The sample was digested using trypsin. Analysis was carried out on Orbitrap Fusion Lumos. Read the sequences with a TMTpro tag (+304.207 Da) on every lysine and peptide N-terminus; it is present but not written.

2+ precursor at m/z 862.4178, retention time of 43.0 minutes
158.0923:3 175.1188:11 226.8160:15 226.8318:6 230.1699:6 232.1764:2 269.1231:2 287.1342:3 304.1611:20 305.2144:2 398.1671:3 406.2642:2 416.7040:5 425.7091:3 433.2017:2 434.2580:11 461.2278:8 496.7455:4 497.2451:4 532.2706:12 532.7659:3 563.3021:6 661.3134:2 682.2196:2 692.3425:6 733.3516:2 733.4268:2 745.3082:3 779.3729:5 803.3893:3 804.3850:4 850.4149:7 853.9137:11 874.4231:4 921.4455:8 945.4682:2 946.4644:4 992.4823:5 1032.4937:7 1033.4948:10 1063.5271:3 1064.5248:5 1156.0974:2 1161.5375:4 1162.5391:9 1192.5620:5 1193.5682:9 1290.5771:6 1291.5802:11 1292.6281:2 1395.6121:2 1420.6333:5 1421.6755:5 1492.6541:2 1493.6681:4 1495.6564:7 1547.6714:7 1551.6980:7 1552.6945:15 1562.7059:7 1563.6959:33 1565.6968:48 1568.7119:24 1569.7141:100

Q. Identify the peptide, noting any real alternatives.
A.
1. EEESAAAAEVEER | very high

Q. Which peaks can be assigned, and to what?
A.
175.1188 y1
304.1611 y2
433.2017 y3
532.2706 y4
661.3134 y5
803.3893 y7
874.4231 y8
945.4682 y9
1032.4937 y10
1161.5375 y11
1290.5771 y12
434.2580 b1
563.3021 b2
692.3425 b3
779.3729 b4
850.4149 b5
921.4455 b6
992.4823 b7
1063.5271 b8
1192.5620 b9
158.0923 y1-NH3
287.1342 y2-NH3
406.2642 a1
853.9137 prec-NH3²⁺
305.2144 intact tag

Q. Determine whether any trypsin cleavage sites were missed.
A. No, none.

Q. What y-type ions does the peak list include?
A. y1, y2, y3, y4, y5, y7, y8, y9, y10, y11 and y12.